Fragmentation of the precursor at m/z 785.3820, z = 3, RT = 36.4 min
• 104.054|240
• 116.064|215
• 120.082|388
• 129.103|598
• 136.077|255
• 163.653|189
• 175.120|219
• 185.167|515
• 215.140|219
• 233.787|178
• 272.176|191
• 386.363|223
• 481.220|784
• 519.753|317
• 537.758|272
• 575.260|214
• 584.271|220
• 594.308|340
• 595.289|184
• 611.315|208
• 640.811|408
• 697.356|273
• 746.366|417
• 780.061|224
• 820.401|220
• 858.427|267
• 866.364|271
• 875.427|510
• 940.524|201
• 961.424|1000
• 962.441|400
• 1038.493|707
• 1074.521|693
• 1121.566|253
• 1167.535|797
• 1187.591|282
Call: NGRNFWADLLEYEQEKGER (confidence 0.90)
Modifications: none | Molecular formula: C103H152N30O34 | Share of listed intensity explained: 63% | Bonds covered: 6 of 18 | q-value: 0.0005 | Source protein: Galactose-1-phosphate uridylyltransferase (SAMN02745219_00899, A0A1M6DGM1) | Neutral mass: 2353.124 Da
Assigned peaks: 175.120 is y1 +R | 875.427 is y7 | 1038.493 is y8 +Y | 519.753 is y8++ | 1167.535 is y9 +E | 584.271 is y9++ | 640.811 is y10++ +L | 697.356 is y11++ +L | 961.424 is b8 | 481.220 is b8++ | 1074.521 is b9 +L | 537.758 is b9++ | 1187.591 is b10 +L | 594.308 is b10++ | 575.260 is y9-H2O++ | 746.366 is y12-NH3++ | 120.082 is imm(F) | 136.077 is imm(Y)

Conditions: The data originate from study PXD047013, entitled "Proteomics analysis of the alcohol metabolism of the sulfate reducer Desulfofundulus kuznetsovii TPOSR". The sample is from Desulfofundulus sp. TPOSR. The protease here was trypsin. These are HCD spectra acquired on Orbitrap Exploris 480.